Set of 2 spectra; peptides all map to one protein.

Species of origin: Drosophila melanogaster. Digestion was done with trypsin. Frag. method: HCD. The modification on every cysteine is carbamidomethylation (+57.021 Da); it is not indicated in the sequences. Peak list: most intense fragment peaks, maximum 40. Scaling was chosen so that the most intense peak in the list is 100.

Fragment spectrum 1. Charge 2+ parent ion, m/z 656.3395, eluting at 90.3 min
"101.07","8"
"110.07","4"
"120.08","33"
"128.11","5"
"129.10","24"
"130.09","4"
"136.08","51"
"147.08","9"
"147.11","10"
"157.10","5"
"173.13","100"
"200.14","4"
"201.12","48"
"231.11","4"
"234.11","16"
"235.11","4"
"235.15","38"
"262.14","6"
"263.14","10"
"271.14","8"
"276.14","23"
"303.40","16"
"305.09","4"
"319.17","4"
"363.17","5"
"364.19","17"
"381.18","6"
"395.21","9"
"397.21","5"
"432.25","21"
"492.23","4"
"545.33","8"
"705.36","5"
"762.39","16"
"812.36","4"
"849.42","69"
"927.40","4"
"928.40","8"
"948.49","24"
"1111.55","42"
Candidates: {"TVYVSGCLGLDK": "almost certain, 99%"}
Explained peaks:
"101.07","8" [n/a]
"110.07","4" [n/a]
"120.08","33" [n/a]
"128.11","5" [n/a]
"129.10","24" [y1-H2O]
"130.09","4" [y1-NH3]
"136.08","51" [imm Y]
"147.08","9" [n/a]
"147.11","10" [y1]
"157.10","5" [n/a]
"173.13","100" [a2]
"200.14","4" [n/a]
"201.12","48" [b2]
"231.11","4" [n/a]
"234.11","16" [n/a]
"235.11","4" [n/a]
"235.15","38" [int VY-CO]
"262.14","6" [y2]
"263.14","10" [int VY]
"271.14","8" [n/a]
"276.14","23" [n/a]
"303.40","16" [n/a]
"305.09","4" [int SGC]
"319.17","4" [n/a]
"363.17","5" [n/a]
"364.19","17" [b3]
"381.18","6" [n/a]
"395.21","9" [n/a]
"397.21","5" [n/a]
"432.25","21" [y4]
"492.23","4" [n/a]
"545.33","8" [y5]
"705.36","5" [y6]
"762.39","16" [y7]
"812.36","4" [n/a]
"849.42","69" [y8]
"927.40","4" [n/a]
"928.40","8" [n/a]
"948.49","24" [y9]
"1111.55","42" [y10]

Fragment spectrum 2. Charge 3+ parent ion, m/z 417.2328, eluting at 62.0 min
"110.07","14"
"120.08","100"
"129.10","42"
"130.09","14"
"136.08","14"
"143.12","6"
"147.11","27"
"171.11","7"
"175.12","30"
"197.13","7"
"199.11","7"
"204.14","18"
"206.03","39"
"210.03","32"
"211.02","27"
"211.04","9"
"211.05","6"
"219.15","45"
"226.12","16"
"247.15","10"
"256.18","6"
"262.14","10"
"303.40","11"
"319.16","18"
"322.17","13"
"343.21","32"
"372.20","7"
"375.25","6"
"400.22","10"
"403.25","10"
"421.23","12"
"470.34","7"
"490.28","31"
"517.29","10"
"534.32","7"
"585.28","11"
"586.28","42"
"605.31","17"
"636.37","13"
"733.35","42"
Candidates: {"RVFNKDFPAR": "almost certain, 99%"}
Explained peaks:
"110.07","14" [n/a]
"120.08","100" [imm F]
"129.10","42" [n/a]
"130.09","14" [n/a]
"136.08","14" [n/a]
"143.12","6" [n/a]
"147.11","27" [n/a]
"171.11","7" [n/a]
"175.12","30" [y1]
"197.13","7" [n/a]
"199.11","7" [n/a]
"204.14","18" [n/a]
"206.03","39" [n/a]
"210.03","32" [n/a]
"211.02","27" [n/a]
"211.04","9" [n/a]
"211.05","6" [n/a]
"219.15","45" [n/a]
"226.12","16" [n/a]
"247.15","10" [n/a]
"256.18","6" [b2]
"262.14","10" [n/a]
"303.40","11" [n/a]
"319.16","18" [n/a]
"322.17","13" [n/a]
"343.21","32" [y3]
"372.20","7" [b6-NH3^2]
"375.25","6" [a3]
"400.22","10" [n/a]
"403.25","10" [b3]
"421.23","12" [n/a]
"470.34","7" [n/a]
"490.28","31" [y4]
"517.29","10" [b4]
"534.32","7" [n/a]
"585.28","11" [n/a]
"586.28","42" [n/a]
"605.31","17" [y5]
"636.37","13" [n/a]
"733.35","42" [n/a]

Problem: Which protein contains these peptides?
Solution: RutC family protein UK114 (UK114, Q9V3W0).

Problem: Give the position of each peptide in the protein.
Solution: TVYVSGCLGLDK (30-41), RVFNKDFPAR (98-107).

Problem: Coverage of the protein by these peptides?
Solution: The coverage comes to 22 of 138 residues, or 16%.